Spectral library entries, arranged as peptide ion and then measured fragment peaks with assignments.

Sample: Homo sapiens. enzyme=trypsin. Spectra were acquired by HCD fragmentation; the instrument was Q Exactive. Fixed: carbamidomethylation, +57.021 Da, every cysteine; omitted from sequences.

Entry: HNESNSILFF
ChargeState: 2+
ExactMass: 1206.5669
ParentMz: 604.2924
ms2:
- [84.04, 5, "Imm-E-H2O"]
- [84.08, 6]
- [86.10, 66, "Imm-L/I"]
- [91.05, 5]
- [101.07, 5]
- [102.05, 3, "Imm-E"]
- [110.07, 11, "Imm-H"]
- [120.08, 100, "Imm-F"]
- [127.09, 4]
- [129.10, 9]
- [130.06, 7]
- [133.04, 4]
- [136.08, 62]
- [147.11, 7]
- [155.08, 3]
- [157.13, 5]
- [159.09, 13]
- [166.09, 8, "y1+"]
- [171.11, 5]
- [173.13, 6, "internal-SI-CO"]
- [175.12, 5]
- [182.08, 6]
- [183.15, 5]
- [185.13, 5]
- [199.18, 8]
- [201.12, 10, "internal-SI"]
- [204.13, 6]
- [221.13, 3]
- [230.11, 5]
- [231.11, 6]
- [233.16, 9, "internal-LF-CO"]
- [249.12, 7]
- [251.14, 5]
- [252.11, 7, "b2+"]
- [261.16, 4, "internal-LF"]
- [283.14, 20]
- [311.14, 5]
- [313.15, 8, "y2+"]
- [335.13, 4, "b6++"]
- [379.21, 4]
- [390.21, 9]
- [410.13, 6]
- [446.26, 3]
- [489.27, 4]
- [563.32, 3]
- [582.22, 5, "b5+"]
- [651.24, 11, "b6-H2O+"]
- [661.31, 5]
- [669.25, 17, "b6+"]
- [677.32, 8]
- [726.38, 5]
- [735.34, 3]
- [736.33, 4]
- [749.39, 4]
- [754.34, 6, "a7+"]
- [764.33, 13, "b7-H2O+"]
- [765.32, 5, "b7-NH3+"]
- [782.34, 11, "b7+"]
- [790.41, 6]
- [878.41, 4, "b8-NH3+"]
- [895.41, 8, "b8+"]
- [898.40, 6]
- [919.48, 3]
- [920.50, 5]
Certainty: very strong

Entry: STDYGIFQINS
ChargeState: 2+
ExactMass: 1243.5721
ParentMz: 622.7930
ms2:
- [86.10, 79, "Imm-L/I"]
- [87.06, 13, "Imm-N"]
- [92.66, 9]
- [92.67, 12]
- [101.07, 12, "Imm-Q"]
- [116.07, 11]
- [120.08, 100, "Imm-F"]
- [124.91, 11]
- [125.07, 21]
- [129.07, 10]
- [129.10, 15]
- [130.09, 8]
- [136.08, 52, "Imm-Y"]
- [143.08, 8]
- [143.12, 9]
- [159.09, 17]
- [161.09, 8, "a2+"]
- [165.10, 17]
- [167.08, 9]
- [171.08, 15, "b2-H2O+"]
- [171.11, 9]
- [173.13, 8]
- [175.12, 30]
- [183.15, 10]
- [185.09, 9]
- [186.04, 8]
- [189.09, 13, "b2+"]
- [195.07, 8]
- [197.13, 16]
- [199.18, 10]
- [201.12, 18]
- [202.08, 15, "y2-H2O+"]
- [203.07, 27, "y2-NH3+"]
- [211.14, 11]
- [215.14, 39]
- [220.09, 17, "y2+"]
- [221.13, 8]
- [228.13, 9]
- [244.16, 9]
- [251.10, 11]
- [256.14, 42]
- [271.17, 9]
- [276.13, 52]
- [284.14, 28]
- [286.10, 16, "b3-H2O+"]
- [304.11, 12, "b3+"]
- [336.12, 14, "internal-DYG"]
- [389.22, 8, "internal-IFQ"]
- [488.31, 9]
- [524.19, 11, "b5+"]
- [560.26, 8]
- [572.26, 10]
- [589.36, 19]
- [590.28, 12]
- [619.26, 8, "b6-H2O+"]
- [637.28, 10, "b6+"]
- [688.43, 15]
- [718.37, 93]
- [720.37, 9]
- [725.39, 18]
- [726.38, 10]
- [759.46, 12]
- [904.45, 9]
- [1002.49, 10]
Certainty: very strong